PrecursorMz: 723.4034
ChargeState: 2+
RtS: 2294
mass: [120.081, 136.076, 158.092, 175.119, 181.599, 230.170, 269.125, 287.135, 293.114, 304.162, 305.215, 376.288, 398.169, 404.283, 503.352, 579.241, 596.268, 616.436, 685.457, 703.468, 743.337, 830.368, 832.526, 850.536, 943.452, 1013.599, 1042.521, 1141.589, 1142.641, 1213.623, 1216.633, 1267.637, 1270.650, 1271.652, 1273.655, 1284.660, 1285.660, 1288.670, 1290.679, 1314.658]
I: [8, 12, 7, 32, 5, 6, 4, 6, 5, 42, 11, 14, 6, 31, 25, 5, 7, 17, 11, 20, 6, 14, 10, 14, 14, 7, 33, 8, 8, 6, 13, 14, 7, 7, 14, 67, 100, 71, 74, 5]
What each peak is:
175.119  y1
304.162  y2
596.268  y4
743.337  y5
830.368  y6
943.452  y7
1042.521  y8
404.283  b1
503.352  b2
616.436  b3
703.468  b4
850.536  b5
1013.599  b6
1142.641  b7
158.092  y1-NH3
287.135  y2-NH3
579.241  y4-NH3
685.457  b4-H2O
832.526  b5-H2O
376.288  a1
293.114  internal-YE
398.169  internal-SFY
120.081  immonium F
136.076  immonium Y
305.215  tag ion
Peptide call: [+304.2071]-VVISFYEER - near certain
Modifications: a TMTpro tag on the N-terminus
Explained intensity: 48%
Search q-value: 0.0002
Source protein: Chromobox protein homolog 1 (Cbx1, P83917)
Location: 159-167
Precursor neutral mass: 1444.792 Da
Termini: one end was not made by the enzyme
Order taken from the database: none

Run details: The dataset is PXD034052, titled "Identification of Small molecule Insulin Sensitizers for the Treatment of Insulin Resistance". Material from Mus musculus was analysed. Peptides were generated by digestion with trypsin. Instrument used: Orbitrap Eclipse. Fragmentation used: HCD.